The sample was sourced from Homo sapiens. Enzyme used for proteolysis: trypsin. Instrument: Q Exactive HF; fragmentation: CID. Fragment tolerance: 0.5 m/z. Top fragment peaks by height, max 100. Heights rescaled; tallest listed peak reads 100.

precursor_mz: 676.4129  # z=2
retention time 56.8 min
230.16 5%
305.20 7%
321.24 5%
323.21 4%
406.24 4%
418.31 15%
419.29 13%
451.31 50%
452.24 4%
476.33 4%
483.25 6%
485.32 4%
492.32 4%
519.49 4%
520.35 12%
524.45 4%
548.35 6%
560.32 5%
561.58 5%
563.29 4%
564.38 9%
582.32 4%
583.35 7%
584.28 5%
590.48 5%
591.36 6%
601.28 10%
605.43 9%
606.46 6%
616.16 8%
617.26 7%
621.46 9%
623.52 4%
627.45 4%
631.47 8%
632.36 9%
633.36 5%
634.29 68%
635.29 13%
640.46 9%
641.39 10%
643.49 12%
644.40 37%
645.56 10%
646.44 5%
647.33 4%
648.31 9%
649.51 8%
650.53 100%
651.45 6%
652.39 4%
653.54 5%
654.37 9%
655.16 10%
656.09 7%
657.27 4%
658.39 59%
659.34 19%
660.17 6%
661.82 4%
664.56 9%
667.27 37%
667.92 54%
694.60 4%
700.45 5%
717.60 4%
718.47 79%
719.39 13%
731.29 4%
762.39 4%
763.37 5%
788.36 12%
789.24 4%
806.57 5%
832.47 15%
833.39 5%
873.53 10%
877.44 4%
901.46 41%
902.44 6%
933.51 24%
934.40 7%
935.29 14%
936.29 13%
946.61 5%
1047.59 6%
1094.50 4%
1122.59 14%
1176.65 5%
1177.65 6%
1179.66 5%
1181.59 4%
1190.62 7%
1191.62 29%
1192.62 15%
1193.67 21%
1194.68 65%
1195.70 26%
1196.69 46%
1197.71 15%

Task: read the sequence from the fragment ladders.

Taking the precursor at m/z 676.4129 with its charge of 2+, we get a neutral mass of 1350.811 Da.

Start at 19.018 (water plus a proton) and follow the y series from the C-terminus:
y1 451.31: +432.29 = K(+304.21)
y2 564.38: +113.07 = L/I
y3 621.46: +57.08 = G
y4 718.47: +97.01 = P
y5 832.47: +114.00 = N
y6 933.51: +101.04 = T
MH+ - last y ion: 418.31 = N with the terminal +304.21

b series, read from the N-terminus, beginning at a proton (1.007):
b2 520.35: +519.34 = a gap consistent with N + T, or Q + S, after taking off the terminal +304.21
b3 634.29: +113.94 = N
b4 731.29: +97.00 = P
b5 788.36: +57.07 = G
b6 901.46: +113.10 = L/I
Gap from the last b ion to MH+ - H2O: 432.35 = K(+304.21)

Peptide matched to the spectrum: (tmtpro)-NTNPGIK(tmtpro), computed mass 1350.812 Da. Caveat: nothing in these steps tells L from I.

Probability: 99%
Annotated peaks: y(1)+ = 451.31, y(2)+ = 564.38, y(3)+ = 621.46, y(4)+ = 718.47, y(5)+ = 832.47, y(6)+ = 933.51, b(2)+ = 520.35, b(3)+ = 634.29, b(4)+ = 731.29, b(5)+ = 788.36, b(6)+ = 901.46, y(4)-H2O+ = 700.45, a(2)+ = 492.32, parent-H2O++ = 667.27, y(1)+ M+1 = 452.24, b(3)+ M+1 = 635.29, y(4)+ M+1 = 719.39, b(5)+ M+1 = 789.24, y(5)+ M+1 = 833.39, b(6)+ M+1 = 902.44, y(6)+ M+1 = 934.40